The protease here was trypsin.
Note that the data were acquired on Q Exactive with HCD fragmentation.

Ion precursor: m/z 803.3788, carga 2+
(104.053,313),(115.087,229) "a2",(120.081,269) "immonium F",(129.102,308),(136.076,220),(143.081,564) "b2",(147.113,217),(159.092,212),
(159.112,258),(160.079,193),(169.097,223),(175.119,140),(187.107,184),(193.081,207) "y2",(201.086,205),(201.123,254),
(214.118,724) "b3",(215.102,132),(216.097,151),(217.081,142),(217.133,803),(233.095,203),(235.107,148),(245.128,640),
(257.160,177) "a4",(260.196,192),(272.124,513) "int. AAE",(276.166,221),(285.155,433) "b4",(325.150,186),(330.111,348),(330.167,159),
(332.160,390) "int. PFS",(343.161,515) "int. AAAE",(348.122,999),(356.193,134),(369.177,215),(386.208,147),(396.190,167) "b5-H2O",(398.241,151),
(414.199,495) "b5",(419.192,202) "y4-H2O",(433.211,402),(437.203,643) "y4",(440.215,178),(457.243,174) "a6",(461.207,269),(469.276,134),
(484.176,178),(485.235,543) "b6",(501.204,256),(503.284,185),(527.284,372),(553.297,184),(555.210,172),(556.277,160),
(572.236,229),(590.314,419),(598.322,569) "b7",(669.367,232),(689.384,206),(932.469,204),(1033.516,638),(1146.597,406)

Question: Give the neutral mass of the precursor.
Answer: The neutral mass is 1604.743 Da, from (m/z − 1.00728) × 2.

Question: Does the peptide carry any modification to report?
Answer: Negative.

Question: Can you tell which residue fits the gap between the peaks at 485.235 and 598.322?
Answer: That is a gap of 113.087, so it matches leucine or isoleucine (L/I) (residue mass 113.084).

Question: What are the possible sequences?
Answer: AAAAEALASQGNNPFSS 99%

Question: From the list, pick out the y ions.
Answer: y2 and y4.

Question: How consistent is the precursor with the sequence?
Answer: Theory gives m/z 803.3788; the error is then 0.0 ppm.